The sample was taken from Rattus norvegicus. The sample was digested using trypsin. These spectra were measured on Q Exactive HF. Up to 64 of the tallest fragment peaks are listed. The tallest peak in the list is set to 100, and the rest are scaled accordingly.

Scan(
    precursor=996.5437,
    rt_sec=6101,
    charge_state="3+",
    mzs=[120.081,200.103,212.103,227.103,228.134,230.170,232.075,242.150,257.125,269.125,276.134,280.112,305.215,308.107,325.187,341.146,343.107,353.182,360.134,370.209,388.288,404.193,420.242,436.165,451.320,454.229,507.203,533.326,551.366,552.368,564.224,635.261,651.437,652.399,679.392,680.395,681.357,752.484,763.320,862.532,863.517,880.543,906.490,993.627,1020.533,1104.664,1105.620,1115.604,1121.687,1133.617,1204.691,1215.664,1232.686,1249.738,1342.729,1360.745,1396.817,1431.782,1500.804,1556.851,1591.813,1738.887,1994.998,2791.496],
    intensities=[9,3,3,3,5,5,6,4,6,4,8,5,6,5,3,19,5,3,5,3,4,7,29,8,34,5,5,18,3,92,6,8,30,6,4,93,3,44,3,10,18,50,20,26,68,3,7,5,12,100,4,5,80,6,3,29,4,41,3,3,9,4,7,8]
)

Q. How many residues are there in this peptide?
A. Length: 20 residues.

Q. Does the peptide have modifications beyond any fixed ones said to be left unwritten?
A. Yes. Mods: a TMTpro tag on the N-terminus, deamidation on N1, carbamidomethylation on C11 and a TMTpro tag on K20.

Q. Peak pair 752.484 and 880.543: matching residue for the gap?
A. Delta = 128.059; match: glutamine (Q) (residue mass 128.059).

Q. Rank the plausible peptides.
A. [TMTpro]-N[Deamidated]LFPENLVQAC[Carbamidomethyl]FQQIQTVTK[TMTpro]
Estimated probability: 99%
Competing matches: -

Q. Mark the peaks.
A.
120.08  Imm-F
200.10  QA internal
227.10  PE internal
228.13  NL internal
232.08  AC[Carbamidomethyl] internal
242.15  QI internal
257.13  QQ internal
276.13  FQ internal
280.11  C[Carbamidomethyl]F-CO internal
305.22  intact tag
308.11  C[Carbamidomethyl]F internal
341.15  PEN internal
360.13  QAC[Carbamidomethyl] internal
370.21  QQI internal
404.19  FQQ internal
420.24  b1
436.17  C[Carbamidomethyl]FQ internal
451.32  y1
454.23  PENL internal
507.20  QAC[Carbamidomethyl]F internal
533.33  b2
552.37  y2
564.22  C[Carbamidomethyl]FQQ internal
651.44  y3
652.40  a3
680.40  b3
681.36  PENLVQ internal
752.48  y4
862.53  y5-H2O
863.52  y5-NH3
880.54  y5
906.49  b5
993.63  y6
1020.53  b6
1104.66  y7-NH3
1105.62  a7
1115.60  b7-H2O
1121.69  y7
1133.62  b7
1204.69  a8
1215.66  b8-NH3
1232.69  b8
1249.74  y8
1342.73  b9-H2O
1360.75  b9
1396.82  y9
1431.78  b10
1556.85  y10
1591.81  b11
1738.89  b12
1995.00  b14

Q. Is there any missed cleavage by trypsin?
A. Missed sites: 0.

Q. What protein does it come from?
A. Excitatory amino acid transporter 2 (Slc1a2, P31596), residues 174 to 193; the same sequence is also encoded elsewhere (other genes: 4).

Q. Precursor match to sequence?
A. m/z calculated: 996.5434. Resulting error: +0.3 ppm.

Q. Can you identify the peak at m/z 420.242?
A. The ion b1 accounts for m/z 420.242: the first residue (N), charge 1+.